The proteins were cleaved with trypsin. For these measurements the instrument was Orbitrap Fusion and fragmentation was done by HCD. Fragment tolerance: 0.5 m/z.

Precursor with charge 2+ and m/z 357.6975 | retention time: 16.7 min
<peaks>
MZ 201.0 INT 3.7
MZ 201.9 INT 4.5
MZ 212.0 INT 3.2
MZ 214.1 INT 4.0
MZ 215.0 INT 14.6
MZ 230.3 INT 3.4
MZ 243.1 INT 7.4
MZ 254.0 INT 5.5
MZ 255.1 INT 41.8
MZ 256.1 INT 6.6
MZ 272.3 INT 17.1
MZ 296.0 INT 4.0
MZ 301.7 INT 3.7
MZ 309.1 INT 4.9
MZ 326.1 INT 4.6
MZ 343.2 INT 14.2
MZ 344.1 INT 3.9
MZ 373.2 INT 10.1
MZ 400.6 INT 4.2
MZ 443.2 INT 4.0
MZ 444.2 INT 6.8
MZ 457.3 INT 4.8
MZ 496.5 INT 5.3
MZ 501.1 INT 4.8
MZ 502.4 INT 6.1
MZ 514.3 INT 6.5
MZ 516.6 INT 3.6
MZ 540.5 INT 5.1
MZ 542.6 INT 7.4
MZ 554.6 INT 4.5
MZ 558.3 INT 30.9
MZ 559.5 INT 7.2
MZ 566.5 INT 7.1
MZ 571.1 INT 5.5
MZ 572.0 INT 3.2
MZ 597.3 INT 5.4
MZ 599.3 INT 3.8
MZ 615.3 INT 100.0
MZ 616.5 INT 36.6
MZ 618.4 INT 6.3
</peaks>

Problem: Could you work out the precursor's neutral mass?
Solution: Take the m/z, subtract 1.00728, multiply what remains by 2, and you get 713.380 Da.

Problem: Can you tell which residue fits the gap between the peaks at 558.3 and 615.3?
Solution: Subtraction gives 57.0, which matches the residue mass of glycine (G) (57.0).

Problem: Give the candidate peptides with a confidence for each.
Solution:
1) VGGGATPR (prob. 0.99)

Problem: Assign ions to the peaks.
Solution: 214.1 = b3 | 255.1 = y2-NH3 | 272.3 = y2 | 373.2 = y3 | 443.2 = b6 | 444.2 = y4 | 558.3 = y6 | 559.5 = y6 isotope | 597.3 = y7-H2O | 615.3 = y7